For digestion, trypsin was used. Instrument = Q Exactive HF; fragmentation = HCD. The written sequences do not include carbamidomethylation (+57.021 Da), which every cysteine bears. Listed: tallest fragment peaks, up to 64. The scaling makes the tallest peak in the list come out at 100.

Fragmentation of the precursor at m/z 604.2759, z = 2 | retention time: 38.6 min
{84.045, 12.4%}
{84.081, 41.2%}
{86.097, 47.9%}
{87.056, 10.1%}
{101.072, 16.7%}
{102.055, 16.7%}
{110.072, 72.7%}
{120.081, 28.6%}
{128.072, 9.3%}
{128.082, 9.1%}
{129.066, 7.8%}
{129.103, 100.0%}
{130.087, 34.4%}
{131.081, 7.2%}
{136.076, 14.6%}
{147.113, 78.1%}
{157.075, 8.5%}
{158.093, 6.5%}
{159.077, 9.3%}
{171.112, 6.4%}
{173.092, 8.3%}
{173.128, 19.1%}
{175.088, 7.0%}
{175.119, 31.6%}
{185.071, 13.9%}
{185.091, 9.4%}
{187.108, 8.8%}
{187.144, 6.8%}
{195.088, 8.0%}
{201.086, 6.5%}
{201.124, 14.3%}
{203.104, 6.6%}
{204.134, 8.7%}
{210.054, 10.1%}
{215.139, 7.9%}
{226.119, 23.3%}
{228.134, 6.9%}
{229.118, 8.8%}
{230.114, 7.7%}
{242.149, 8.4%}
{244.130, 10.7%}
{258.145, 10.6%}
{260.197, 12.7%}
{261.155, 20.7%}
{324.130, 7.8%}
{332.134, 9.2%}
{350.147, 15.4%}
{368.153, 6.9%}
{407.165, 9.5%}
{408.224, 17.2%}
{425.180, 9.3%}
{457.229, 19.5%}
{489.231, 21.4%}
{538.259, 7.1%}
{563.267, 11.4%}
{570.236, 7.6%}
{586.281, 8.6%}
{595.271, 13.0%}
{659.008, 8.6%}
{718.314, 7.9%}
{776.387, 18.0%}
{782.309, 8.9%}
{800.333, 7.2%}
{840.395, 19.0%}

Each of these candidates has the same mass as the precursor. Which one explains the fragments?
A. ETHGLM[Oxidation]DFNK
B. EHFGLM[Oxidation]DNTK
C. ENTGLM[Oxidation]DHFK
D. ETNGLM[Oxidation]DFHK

The answer is A.

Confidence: 0.99
Matched peaks: 84.045 -> immonium E-18 | 84.081 -> immonium K-17 | 86.097 -> immonium L/I | 87.056 -> immonium N | 102.055 -> a1 | 110.072 -> immonium H | 120.081 -> immonium F | 129.103 -> y1-18 | 130.087 -> y1-17 | 147.113 -> y1 | 171.112 -> int GL | 195.088 -> int HG | 203.104 -> a2 | 244.130 -> y2-17 | 261.155 -> y2 | 350.147 -> b3-18 | 368.153 -> b3 | 407.165 -> b4-18 | 408.224 -> y3 | 425.180 -> b4 | 457.229 -> y8-64(2+) | 489.231 -> y8(2+) | 538.259 -> b5 | 595.271 -> prec-18(2+) | 782.309 -> b7-18 | 800.333 -> b7 | 840.395 -> y7